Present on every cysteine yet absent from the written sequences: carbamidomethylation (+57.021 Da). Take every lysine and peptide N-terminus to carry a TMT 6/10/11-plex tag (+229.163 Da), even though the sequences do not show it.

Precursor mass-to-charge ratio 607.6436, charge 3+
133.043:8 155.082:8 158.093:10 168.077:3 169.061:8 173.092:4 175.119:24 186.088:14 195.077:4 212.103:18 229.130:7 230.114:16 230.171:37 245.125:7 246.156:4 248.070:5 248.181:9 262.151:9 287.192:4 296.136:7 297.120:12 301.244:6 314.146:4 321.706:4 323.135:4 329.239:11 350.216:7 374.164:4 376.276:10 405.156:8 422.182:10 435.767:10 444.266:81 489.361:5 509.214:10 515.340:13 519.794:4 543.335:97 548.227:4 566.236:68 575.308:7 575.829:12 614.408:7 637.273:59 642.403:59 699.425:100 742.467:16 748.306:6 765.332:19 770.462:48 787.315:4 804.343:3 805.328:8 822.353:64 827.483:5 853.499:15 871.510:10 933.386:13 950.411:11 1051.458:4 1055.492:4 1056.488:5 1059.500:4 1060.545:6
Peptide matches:
#1 VDVVGATQGQAGSCSR, 99%
Formula: C70[13C]4H126N23[15N]O27S
Theoretical neutral mass: 1819.9050 Da
Matched intensity: 86%
Cleavages seen: 15 of 15
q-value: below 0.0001
Organism: Mus musculus
Precursor neutral mass: 1819.909 Da
Fragment ions: b_5 (699.425); b_3 (543.335); b_2 (444.266); y_5 (566.236); y_8 (822.353); y_6 (637.273); b_4 (642.403); b_6 (770.462); cleaved tag (230.171); y_1 (175.119); y_7 (765.332); int(TQ-H2O) (212.103); a_6 (742.467); int(TQ) (230.114); b_7-H2O (853.499); int(QG) (186.088); y_9-NH3 (933.386); a_3 (515.340); y_9 (950.411); b_1 (329.239); b_7 (871.510); y_1-NH3 (158.093); y_3 (422.182); y_4 (509.214); y_2 (262.151); y_8-NH3 (805.328); int(AT-H2O) (155.082); y_3-NH3 (405.156); C(cam) immonium (133.043); a_4 (614.408); y_2-NH3 (245.125); y_7-NH3 (748.306); a_1 (301.244); int(SC) (248.070); y_7-H2O++ (374.164); y_5-H2O (548.227); y_10 (1051.458); int(QGQ) (314.146); int(AT) (173.092); y_8-H2O (804.343)

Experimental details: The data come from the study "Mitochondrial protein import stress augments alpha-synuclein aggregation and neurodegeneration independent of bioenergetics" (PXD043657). Material from Mus musculus was analysed. Experimental condition: material: spinal cord, Triton X-100 insoluble fraction; extract: 0.5% Triton X-100 insoluble fraction. The proteins underwent trypsin digestion. The spectra were recorded on Orbitrap Fusion Lumos.